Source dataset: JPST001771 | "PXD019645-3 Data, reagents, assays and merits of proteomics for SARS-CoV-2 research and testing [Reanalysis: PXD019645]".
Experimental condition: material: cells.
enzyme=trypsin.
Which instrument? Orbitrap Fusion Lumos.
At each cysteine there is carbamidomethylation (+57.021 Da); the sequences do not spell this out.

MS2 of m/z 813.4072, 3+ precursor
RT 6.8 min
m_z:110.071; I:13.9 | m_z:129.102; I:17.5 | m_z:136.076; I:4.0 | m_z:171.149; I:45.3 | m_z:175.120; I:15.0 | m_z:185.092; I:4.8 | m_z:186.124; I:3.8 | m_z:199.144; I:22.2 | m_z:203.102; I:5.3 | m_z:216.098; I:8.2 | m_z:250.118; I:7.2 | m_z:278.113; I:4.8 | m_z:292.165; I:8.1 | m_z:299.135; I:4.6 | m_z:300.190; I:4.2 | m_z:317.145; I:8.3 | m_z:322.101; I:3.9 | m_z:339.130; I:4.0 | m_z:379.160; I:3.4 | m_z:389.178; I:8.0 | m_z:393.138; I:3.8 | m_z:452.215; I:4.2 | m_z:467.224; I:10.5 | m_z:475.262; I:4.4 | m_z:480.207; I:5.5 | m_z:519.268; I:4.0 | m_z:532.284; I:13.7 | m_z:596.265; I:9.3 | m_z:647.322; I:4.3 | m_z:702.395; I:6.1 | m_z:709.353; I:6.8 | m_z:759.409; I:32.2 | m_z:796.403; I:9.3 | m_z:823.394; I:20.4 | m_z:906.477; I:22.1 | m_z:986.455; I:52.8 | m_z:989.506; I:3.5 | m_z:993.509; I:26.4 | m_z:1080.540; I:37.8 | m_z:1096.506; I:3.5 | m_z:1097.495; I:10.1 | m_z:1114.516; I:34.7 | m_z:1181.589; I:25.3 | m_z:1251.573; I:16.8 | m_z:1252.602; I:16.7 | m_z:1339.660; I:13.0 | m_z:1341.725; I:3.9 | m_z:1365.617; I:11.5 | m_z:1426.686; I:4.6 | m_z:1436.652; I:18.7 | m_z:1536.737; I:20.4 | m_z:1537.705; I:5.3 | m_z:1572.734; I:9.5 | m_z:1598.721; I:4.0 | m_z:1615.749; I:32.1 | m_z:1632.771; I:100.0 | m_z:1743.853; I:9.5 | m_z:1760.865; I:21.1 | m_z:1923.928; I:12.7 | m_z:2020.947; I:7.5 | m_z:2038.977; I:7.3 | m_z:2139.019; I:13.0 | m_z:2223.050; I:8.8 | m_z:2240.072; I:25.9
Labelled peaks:
175.120,y1+
467.224,y3+
596.265,y4+
709.353,y5+
823.394,y6+
986.455,y7+
1114.516,y8+
1251.573,y9+
1365.617,y10+
1436.652,y11+
1632.771,y13+
1760.865,y14+
1923.928,y15+
2139.019,y17+
2240.072,y18+
199.144,b2+
300.190,b3+
1096.506,y8-H2O+
1097.495,y8-NH3+
1615.749,y13-NH3+
1743.853,y14-NH3+
2020.947,y16-NH3+
2223.050,y18-NH3+
171.149,a2+
185.092,int(TT-H2O)
203.102,int(TT)
216.098,int(TN)
250.118,int(NY-CO)
278.113,int(NY)
292.165,int(YK)
299.135,int(TTN-H2O)
317.145,int(TTN)
379.160,int(TNY)
480.207,int(TTNY)
519.268,int(PVANH)
647.322,int(PVANHQ)
110.071,immonium H
136.076,immonium Y
Match: VVTTNYKPVANHQYNIEYER
Match confidence: 99%
PTMs: none
Precursor mass error: -1.2 ppm
Explained intensity: 66%
Bond coverage: 15 of 19
Measured neutral mass: 2437.200 Da
Stretches of unproven order: T4-N5, P8-V9, Y18-E19